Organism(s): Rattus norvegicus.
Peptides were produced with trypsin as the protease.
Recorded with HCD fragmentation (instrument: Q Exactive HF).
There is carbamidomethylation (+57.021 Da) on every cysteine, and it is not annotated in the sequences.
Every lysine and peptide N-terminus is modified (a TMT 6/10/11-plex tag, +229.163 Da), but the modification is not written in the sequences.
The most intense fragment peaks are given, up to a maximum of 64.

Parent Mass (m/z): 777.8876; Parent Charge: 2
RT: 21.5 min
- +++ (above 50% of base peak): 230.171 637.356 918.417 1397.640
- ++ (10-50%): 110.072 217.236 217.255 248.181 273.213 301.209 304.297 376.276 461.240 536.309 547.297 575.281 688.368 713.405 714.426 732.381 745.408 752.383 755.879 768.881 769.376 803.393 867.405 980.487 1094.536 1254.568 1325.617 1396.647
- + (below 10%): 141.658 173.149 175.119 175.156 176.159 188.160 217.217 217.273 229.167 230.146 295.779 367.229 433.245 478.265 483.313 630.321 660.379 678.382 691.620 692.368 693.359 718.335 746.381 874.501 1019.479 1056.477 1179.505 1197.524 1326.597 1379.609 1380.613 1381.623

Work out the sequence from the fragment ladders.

From precursor m/z 777.8876 and charge 2+, the neutral mass comes to 1553.761 Da.

y ladder, starting at 19.018 for water plus a proton, read from the C-terminus:
y1 376.276: +357.258 = K(+229.16)
y2 536.309: +160.033 = C(+57.02)
y3 637.356: +101.047 = T
y4 752.383: +115.027 = D
y5 867.405: +115.022 = D
y6 980.487: +113.082 = L/I
y7 1094.536: +114.049 = N
y8 1254.568: +160.032 = C(+57.02)
Spacing between the final y ion and MH+: 300.20 = A with the terminal +229.16

Take a proton (1.007) as the start and read the b series from the N-terminus:
b1 301.209: +300.202 = A with the terminal +229.16
b2 461.240: +160.031 = C(+57.02)
b3 575.281: +114.041 = N
b4 688.368: +113.087 = L/I
b5 803.393: +115.025 = D
b6 918.417: +115.024 = D
b7 1019.479: +101.062 = T
b8 1179.505: +160.026 = C(+57.02)
Step from the last b ion to MH+ less water: 357.25 = K(+229.16)

Calculated mass 1553.758 Da; matched peptide ACNLDDTCK. The masses do not tell L from I, so that choice is not read from the ladders.

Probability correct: 99%
Identified fragments: 230.17 = intact tag; 273.21 = a1; 301.21 = b1; 376.28 = y1; 433.25 = a2; 461.24 = b2; 536.31 = y2; 575.28 = b3; 637.36 = y3; 688.37 = b4; 752.38 = y4; 768.88 = parent-H2O²⁺; 769.38 = parent-NH3²⁺; 803.39 = b5; 867.41 = y5; 918.42 = b6; 980.49 = y6; 1019.48 = b7; 1094.54 = y7; 1179.51 = b8; 1254.57 = y8